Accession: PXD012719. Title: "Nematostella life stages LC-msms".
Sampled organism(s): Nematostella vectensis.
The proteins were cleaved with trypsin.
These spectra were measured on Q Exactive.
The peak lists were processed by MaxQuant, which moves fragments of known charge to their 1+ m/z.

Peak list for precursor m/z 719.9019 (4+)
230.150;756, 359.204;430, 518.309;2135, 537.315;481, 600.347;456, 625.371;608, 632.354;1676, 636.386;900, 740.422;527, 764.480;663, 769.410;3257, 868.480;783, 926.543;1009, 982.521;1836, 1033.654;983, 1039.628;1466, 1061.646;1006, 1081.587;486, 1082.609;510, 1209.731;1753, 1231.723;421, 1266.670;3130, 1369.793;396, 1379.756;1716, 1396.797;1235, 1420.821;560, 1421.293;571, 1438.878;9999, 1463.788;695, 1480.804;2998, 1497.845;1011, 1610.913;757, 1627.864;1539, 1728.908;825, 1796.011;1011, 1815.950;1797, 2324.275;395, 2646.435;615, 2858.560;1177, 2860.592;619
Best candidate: TKLH[Carbamidomethyl]VKPSISTFTLGQVNVHNPFVR
ID confidence: possible, 50%
Lower-ranked matches: [Carbamidomethyl]-TKLHVKPSISTFTLGQVNVHNPFVR [unlikely, 20%]
The site of the modification is ambiguous.
Precursor neutral mass: 2875.578 Da
Annotated peaks under the best match:
y4+ 518.309
y5+ 632.354
y6+ 769.410
y7+ 868.480
y8+ 982.521
y9+ 1081.587
y11+ 1266.670
y12+ 1379.756
y13+ 1480.804
y14+ 1627.864
y15+ 1728.908
y16+ 1815.950
b2+ 230.150
b4+ 537.315
b5+ 636.386
b6+ 764.480
b9+ 1061.646
b11++ 625.371
b12+ 1396.797
b13+ 1497.845
b14+ 1610.913
b16+ 1796.011
y13-NH3+ 1463.788
b11-H2O+ 1231.723
b13-H2O++ 740.422
a9+ 1033.654